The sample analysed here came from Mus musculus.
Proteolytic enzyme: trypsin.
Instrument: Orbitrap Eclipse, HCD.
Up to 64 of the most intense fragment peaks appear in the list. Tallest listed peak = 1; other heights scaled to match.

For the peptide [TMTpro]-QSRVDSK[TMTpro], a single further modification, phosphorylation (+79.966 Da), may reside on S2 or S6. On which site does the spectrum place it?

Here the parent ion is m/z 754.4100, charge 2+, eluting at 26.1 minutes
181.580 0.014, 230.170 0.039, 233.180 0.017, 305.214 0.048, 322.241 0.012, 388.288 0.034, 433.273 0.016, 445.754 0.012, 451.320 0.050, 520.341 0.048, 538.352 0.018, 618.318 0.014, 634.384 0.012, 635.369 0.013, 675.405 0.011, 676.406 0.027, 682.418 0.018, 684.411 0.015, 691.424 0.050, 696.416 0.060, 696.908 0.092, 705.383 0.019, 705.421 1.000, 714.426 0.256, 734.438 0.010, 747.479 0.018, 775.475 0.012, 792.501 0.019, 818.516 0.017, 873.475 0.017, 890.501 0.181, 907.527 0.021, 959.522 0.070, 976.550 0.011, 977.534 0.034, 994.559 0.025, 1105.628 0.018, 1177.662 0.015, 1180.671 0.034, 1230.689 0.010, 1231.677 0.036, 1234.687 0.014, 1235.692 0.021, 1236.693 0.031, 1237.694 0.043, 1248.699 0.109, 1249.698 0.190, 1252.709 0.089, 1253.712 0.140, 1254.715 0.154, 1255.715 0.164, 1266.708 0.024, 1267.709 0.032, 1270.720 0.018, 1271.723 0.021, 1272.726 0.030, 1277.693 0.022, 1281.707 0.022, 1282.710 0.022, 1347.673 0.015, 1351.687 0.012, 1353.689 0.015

The site turns out to be S6: [TMTpro]-QSRVDS[Phospho]K[TMTpro]. A fit to y2 at 618.318, b3 at 676.406 and b5 at 890.501 is obtained with S6 and not with S2.

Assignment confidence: high
Marked peaks: 451.320 [y1], 618.318 [y2], 433.273 [b1], 676.406 [b3], 775.475 [b4], 890.501 [b5], 445.754 [b5(2+)], 520.341 [y2-98], 635.369 [y3-98], 734.438 [y4-98], 873.475 [b5-17], 959.522 [b6-98], 747.479 [a4], 705.421 [parent-98(2+)], 305.214 [intact tag]